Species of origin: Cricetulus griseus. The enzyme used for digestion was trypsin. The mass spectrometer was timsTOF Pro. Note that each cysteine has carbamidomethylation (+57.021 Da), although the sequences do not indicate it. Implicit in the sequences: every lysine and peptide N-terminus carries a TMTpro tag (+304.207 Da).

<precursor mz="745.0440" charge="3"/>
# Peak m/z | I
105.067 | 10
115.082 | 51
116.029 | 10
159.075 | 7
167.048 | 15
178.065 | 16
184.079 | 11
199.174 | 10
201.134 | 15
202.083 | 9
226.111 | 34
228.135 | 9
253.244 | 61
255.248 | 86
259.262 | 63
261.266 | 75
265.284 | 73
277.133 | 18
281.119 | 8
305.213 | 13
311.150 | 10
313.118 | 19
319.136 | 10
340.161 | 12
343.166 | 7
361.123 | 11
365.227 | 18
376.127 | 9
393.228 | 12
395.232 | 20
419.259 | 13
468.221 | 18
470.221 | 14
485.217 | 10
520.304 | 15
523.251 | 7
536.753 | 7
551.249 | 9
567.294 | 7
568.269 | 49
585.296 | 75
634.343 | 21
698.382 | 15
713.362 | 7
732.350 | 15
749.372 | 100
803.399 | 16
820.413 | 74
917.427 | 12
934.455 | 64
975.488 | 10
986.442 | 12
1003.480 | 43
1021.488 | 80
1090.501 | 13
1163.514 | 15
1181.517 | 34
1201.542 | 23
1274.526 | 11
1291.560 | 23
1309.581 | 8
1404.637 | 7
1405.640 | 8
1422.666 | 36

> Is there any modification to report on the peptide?
Negative.

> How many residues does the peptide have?
It contains 17 residues.

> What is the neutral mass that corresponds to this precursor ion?
2232.110 Da. Working: subtract the proton mass 1.00728 from the m/z, then multiply by 3.

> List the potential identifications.
* NTNDANSCQIIIPQNQV | very strong, 99%

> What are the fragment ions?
{"b4+": 749.372, "b7+": 1021.488, "y5+": 585.296, "b5+": 820.413, "b6+": 934.455, "y5-NH3+": 568.269, "b7-H2O+": 1003.480, "b10+": 1422.666, "b8+": 1181.517, "b9-H2O+": 1291.560, "b3+": 634.343, "PQNQ internal": 468.221, "b5-NH3+": 803.399, "y6+": 698.382, "b8-H2O+": 1163.514, "b2+": 520.304, "b4-NH3+": 732.350, "b1+": 419.259, "tag ion": 305.213, "PQN internal": 340.161, "b6-NH3+": 917.427, "NS internal": 202.083, "SCQ internal": 376.127, "y2-H2O+": 228.135, "b9+": 1309.581, "b10-NH3+": 1405.640, "b10-H2O+": 1404.637, "y3-NH3+": 343.166}

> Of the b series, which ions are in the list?
b1, b2, b3, b4, b5, b6, b7, b8, b9 and b10.

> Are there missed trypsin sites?
The peptide contains none.